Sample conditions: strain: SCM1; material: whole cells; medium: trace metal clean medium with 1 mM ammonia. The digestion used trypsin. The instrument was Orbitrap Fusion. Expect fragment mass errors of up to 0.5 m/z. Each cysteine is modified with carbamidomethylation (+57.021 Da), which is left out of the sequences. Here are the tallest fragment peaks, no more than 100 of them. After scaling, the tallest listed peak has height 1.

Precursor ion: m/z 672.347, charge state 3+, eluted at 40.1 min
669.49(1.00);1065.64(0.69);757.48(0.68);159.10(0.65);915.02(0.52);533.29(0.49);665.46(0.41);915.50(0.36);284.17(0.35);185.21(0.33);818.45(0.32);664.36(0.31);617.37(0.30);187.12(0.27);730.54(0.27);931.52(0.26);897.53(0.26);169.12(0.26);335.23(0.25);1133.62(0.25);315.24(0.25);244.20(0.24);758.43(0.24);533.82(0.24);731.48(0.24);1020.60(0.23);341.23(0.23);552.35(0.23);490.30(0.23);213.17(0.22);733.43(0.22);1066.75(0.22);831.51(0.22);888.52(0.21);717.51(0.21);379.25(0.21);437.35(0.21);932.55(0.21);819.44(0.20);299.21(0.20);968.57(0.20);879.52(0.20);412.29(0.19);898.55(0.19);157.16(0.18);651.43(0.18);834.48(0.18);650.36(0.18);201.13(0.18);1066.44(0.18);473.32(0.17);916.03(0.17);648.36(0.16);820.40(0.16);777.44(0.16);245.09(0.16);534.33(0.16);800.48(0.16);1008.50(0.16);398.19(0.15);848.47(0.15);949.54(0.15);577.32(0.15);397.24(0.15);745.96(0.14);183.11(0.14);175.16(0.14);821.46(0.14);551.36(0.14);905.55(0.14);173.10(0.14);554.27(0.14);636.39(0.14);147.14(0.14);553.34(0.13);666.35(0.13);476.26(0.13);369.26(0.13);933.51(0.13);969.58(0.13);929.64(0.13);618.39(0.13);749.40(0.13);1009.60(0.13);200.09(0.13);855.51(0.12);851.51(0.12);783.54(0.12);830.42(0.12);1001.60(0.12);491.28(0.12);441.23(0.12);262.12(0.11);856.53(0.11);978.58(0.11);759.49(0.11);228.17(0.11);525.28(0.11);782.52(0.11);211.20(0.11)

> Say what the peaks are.
175.16 (y1 +R); 437.35 (y3 +YV); 552.35 (y4 +D); 665.46 (y5 +L); 879.52 (y7 +DV); 1008.50 (y8 +E); 554.27 (y9 2+ +V); 800.48 (y13 2+); 915.02 (y15 2+ +TQ); 187.12 (b2 +SV); 169.12 (b2-H2O); 398.19 (b4-H2O); 159.10 (a2); 666.35 (y5 isotope); 1009.60 (y8 isotope)

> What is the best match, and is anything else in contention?
SVTQINHQVEDVLDYVR
Posterior probability: 99%